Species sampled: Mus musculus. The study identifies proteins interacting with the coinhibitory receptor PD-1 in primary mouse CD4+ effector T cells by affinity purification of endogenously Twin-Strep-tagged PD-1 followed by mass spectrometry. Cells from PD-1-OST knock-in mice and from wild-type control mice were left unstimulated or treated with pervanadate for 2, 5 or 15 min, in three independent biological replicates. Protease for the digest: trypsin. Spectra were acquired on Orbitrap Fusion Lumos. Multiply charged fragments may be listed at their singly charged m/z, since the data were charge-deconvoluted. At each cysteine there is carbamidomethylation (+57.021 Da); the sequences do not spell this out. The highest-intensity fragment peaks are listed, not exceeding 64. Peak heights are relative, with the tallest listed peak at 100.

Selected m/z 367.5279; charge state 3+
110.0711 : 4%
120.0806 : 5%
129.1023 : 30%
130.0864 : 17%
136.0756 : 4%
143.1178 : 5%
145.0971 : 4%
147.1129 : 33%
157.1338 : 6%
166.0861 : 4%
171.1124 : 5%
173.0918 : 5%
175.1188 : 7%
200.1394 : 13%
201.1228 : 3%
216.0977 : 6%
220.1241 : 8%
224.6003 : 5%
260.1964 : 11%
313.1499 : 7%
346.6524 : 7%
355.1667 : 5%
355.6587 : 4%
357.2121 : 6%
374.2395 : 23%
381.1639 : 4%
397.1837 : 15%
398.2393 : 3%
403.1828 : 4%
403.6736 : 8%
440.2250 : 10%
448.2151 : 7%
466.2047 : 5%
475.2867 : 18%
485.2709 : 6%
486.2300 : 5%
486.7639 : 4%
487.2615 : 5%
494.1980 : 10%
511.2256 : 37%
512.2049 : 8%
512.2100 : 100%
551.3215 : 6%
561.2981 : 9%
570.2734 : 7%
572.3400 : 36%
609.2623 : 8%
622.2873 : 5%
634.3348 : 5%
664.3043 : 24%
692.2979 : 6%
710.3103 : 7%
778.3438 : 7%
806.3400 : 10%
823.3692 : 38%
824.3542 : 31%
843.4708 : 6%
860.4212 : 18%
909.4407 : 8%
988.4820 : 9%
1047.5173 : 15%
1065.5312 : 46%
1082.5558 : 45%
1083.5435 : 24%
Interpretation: QERDPTNIK, 0.99
Formula: C45H77N15O17; Calculated mass: 1099.5622 Da; Precursor error: -0.3 ppm; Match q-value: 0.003; Neutral mass: 1099.562 Da; Stretches of unproven order: R3-D4
Labelled peaks:
  129.1023 y1-18
  130.0864 y1-17
  147.1129 y1
  216.0977 TN internal
  260.1964 y2
  313.1499 PTN internal
  355.1667 b6-18^2
  355.6587 b6-17^2
  357.2121 y3-17
  374.2395 y3
  397.1837 b3-17
  475.2867 y4
  486.7639 y8^2
  487.2615 y8^2+i
  511.2256 b4-18
  512.2100 b4-17
  572.3400 y5
  609.2623 b5-17
  710.3103 b6-17
  823.3692 b7-18
  824.3542 b7-17
  843.4708 y7